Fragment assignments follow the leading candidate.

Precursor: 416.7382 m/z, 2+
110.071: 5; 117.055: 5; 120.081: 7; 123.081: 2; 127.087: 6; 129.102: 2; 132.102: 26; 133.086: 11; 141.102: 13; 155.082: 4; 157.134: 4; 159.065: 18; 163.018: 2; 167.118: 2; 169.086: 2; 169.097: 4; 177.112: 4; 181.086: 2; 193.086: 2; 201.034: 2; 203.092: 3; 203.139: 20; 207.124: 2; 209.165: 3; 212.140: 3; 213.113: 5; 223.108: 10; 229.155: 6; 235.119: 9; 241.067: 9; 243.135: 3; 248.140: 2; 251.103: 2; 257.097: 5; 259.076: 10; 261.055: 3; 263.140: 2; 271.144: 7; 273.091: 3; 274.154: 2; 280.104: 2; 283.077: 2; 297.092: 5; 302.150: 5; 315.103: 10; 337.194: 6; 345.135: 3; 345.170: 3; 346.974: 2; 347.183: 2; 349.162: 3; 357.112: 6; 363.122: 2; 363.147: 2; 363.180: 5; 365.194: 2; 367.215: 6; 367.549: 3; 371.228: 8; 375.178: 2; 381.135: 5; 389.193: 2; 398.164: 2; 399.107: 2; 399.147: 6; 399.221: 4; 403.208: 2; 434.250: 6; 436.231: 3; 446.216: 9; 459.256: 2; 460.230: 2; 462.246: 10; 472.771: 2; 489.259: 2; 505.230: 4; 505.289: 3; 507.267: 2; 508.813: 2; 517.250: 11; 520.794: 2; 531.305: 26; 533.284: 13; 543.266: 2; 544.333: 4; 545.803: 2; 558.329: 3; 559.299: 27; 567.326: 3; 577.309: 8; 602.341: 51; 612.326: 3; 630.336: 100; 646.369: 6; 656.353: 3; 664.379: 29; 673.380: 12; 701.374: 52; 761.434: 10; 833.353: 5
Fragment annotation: {"132.102": "y1 +L", "203.139": "y2 +A", "567.326": "y6", "664.379": "y7 +P", "761.434": "y8 +P", "169.097": "b2 +AP", "403.208": "b4 +PH", "460.230": "b5 +G", "517.250": "b6 +G", "630.336": "b7 +I", "701.374": "b8 +A", "248.140": "b3-H2O", "612.326": "b7-H2O", "141.102": "a2", "489.259": "a6", "602.341": "a7", "673.380": "a8", "349.162": "PHGG internal", "365.194": "HGGI internal", "389.193": "PPHG internal", "446.216": "PPHGG internal", "462.246": "PHGGI internal", "533.284": "PHGGIA internal", "559.299": "PPHGGI internal", "110.071": "imm(H)"}
Sequence: APPHGGIAL
Confidence: 0.99
Modifications: none
Backbone bonds with an ion: 8 of 8
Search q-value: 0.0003
Protein match: Aspartate--tRNA ligase, mitochondrial (DARS2, Q6PI48)
Stretches of unproven order: none

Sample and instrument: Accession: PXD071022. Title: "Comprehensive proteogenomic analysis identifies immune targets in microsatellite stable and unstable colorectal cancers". Source species: Homo sapiens. Keep in mind that nobody digested this sample with a protease before measuring it. Acquired on Orbitrap Ascend.